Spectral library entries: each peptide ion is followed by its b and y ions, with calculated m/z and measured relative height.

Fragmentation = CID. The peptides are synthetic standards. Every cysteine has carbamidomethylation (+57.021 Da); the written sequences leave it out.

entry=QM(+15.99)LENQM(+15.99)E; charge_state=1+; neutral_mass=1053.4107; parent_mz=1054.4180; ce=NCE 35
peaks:
389.185[8] b3 | 423.154[31] y3 | 518.228[25] b4 | 537.197[92] y4
632.271[39] b5 | 666.240[39] y5 | 760.329[44] b6 | 779.324[100] y6
907.365[53] b7 | 926.359[14] y7

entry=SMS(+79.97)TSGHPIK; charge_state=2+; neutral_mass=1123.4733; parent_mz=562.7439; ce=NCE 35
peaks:
219.080[26] b2 | 260.197[5] y2 | 276.169[5] y5²⁺ | 357.250[100] y3
370.208[5] y7²⁺ | 384.623[2] b7²⁺ | 386.078[21] b3 | 433.149[9] b8²⁺
453.708[93] y8²⁺ | 487.126[15] b4 | 489.691[20] b9²⁺ | 494.309[12] y4
519.228[21] y9²⁺ | 551.330[36] y5 | 631.179[5] b6 | 638.362[39] y6
739.410[77] y7 | 768.238[65] b7 | 865.291[6] b8 | 906.408[43] y8
978.375[31] b9

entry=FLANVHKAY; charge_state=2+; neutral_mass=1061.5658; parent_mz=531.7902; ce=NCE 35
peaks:
182.081[23] y1 | 253.118[14] y2 | 261.160[41] b2 | 332.197[11] b3
366.195[4] y6²⁺ | 381.213[36] y3 | 401.714[45] y7²⁺ | 405.735[9] b7²⁺
441.253[100] b8²⁺ | 446.240[7] b4 | 458.256[19] y8²⁺ | 518.272[42] y4
545.308[8] b5 | 617.341[15] y5 | 682.367[29] b6 | 731.383[25] y6
802.421[85] y7 | 810.462[22] b7 | 881.499[17] b8 | 915.505[4] y8

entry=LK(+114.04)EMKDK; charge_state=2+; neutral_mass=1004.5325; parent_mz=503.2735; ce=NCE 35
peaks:
147.113[1] y1 | 261.141[10] y4²⁺ | 262.140[2] y2 | 356.229[22] b2
372.707[100] b5²⁺ | 390.235[2] y3 | 430.221[3] b6²⁺ | 446.731[18] y6²⁺
485.272[25] b3 | 521.275[4] y4 | 616.312[5] b4 | 650.318[42] y5
744.407[5] b5 | 859.434[9] b6 | 892.456[2] y6

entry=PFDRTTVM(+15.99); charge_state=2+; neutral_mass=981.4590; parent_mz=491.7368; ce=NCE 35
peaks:
166.053[47] y1 | 245.128[14] b2 | 265.122[20] y2 | 309.156[3] b5²⁺
360.155[21] b3 | 366.169[3] y3 | 409.214[17] b7²⁺ | 443.210[5] y7²⁺
467.217[4] y4 | 516.257[7] b4 | 617.304[6] b5 | 623.318[16] y5
718.352[25] b6 | 738.345[68] y6 | 817.420[100] b7 | 885.413[27] y7

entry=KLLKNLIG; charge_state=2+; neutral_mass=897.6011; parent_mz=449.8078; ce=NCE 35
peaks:
189.123[10] y2 | 242.186[10] b2 | 302.207[3] y3 | 355.270[44] b3
355.750[11] b6²⁺ | 412.292[100] b7²⁺ | 416.250[1] y4 | 483.365[9] b4
544.345[6] y5 | 597.408[6] b5 | 657.429[33] y6 | 710.492[27] b6
770.513[50] y7

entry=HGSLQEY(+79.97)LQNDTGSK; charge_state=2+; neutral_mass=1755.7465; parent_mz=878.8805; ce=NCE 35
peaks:
282.120[6] b3 | 291.166[9] y3 | 392.214[54] y4 | 395.204[23] b4
448.171[5] b7²⁺ | 504.713[13] b8²⁺ | 507.241[21] y5 | 523.262[23] b5
553.232[7] y9²⁺ | 568.742[7] b9²⁺ | 617.753[13] y10²⁺ | 621.284[45] y6
625.764[8] b10²⁺ | 652.305[42] b6 | 681.782[8] y11²⁺ | 683.277[9] b11²⁺
733.801[23] b12²⁺ | 738.324[8] y12²⁺ | 749.342[42] y7 | 762.312[5] b13²⁺
781.840[9] y13²⁺ | 805.828[15] b14²⁺ | 810.351[24] y14²⁺ | 862.427[68] y8
895.335[36] b7 | 1008.419[56] b8 | 1105.456[49] y9 | 1136.477[54] b9
1234.499[31] y10 | 1250.520[23] b10 | 1362.557[2] y11 | 1365.547[100] b11
1466.595[14] b12 | 1475.641[26] y12 | 1523.616[7] b13 | 1562.673[58] y13
1610.648[11] b14 | 1619.695[14] y14

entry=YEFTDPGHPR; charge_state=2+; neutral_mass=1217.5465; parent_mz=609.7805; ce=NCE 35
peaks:
272.172[11] y2 | 282.156[2] y5²⁺ | 293.113[15] b2 | 339.670[1] y6²⁺
409.231[2] y3 | 440.182[6] b3 | 463.728[20] y8²⁺ | 466.252[2] y4
528.249[2] y9²⁺ | 541.229[2] b4 | 563.305[100] y5 | 656.256[32] b5
678.332[9] y6 | 779.379[12] y7 | 926.448[20] y8 | 947.389[13] b8
1044.442[1] b9

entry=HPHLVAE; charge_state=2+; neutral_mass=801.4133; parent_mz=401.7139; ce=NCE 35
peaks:
148.060[54] y1 | 219.098[92] y2 | 235.119[38] b2 | 292.669[31] b5²⁺
318.166[8] y3 | 328.187[100] b6²⁺ | 485.262[15] b4 | 568.309[31] y5
584.330[92] b5 | 655.367[38] b6 | 665.362[15] y6